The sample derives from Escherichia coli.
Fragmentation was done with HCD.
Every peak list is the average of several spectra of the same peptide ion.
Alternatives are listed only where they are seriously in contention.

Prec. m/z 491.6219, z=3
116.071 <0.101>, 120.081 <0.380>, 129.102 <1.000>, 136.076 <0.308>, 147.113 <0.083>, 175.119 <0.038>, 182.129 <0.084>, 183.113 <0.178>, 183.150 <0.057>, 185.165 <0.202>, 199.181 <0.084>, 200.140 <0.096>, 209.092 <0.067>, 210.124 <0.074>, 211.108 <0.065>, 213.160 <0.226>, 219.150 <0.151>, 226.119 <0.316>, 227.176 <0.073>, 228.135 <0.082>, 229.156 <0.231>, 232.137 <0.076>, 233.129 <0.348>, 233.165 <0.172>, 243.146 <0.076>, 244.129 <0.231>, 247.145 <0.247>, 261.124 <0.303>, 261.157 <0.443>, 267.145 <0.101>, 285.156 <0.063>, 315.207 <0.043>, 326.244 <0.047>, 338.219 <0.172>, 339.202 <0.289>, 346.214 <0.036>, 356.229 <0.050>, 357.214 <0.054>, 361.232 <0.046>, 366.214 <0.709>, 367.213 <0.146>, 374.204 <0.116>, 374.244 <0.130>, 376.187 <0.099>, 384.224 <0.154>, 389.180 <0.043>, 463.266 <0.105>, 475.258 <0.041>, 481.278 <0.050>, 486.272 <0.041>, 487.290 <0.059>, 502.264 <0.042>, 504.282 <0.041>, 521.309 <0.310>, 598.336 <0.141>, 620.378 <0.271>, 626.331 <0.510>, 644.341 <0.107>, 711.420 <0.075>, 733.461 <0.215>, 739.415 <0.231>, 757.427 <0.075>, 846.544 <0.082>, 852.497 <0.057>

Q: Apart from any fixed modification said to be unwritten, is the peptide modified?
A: Yep: cyclisation to pyroglutamate on Q1.

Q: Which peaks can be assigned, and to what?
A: [(147.113, "y1 +K"), (261.157, "y2 +N"), (374.244, "y3 +L"), (521.309, "y4 +F"), (620.378, "y5 +V"), (733.461, "y6 +I"), (846.544, "y7 +I"), (211.108, "b2 +Q[Gln->pyro-Glu]V"), (129.102, "y1-H2O"), (243.146, "y2-H2O"), (244.129, "y2-NH3"), (356.229, "y3-H2O"), (357.214, "y3-NH3"), (504.282, "y4-NH3"), (183.113, "a2"), (326.244, "int. IIV"), (374.204, "int. PYI"), (487.290, "int. PYII"), (120.081, "imm F"), (136.076, "imm Y")]

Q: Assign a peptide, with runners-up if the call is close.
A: Q[Gln->pyro-Glu]VGVPYIIVFLNK, high, 99%

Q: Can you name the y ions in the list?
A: y1, y2, y3, y4, y5, y6 and y7.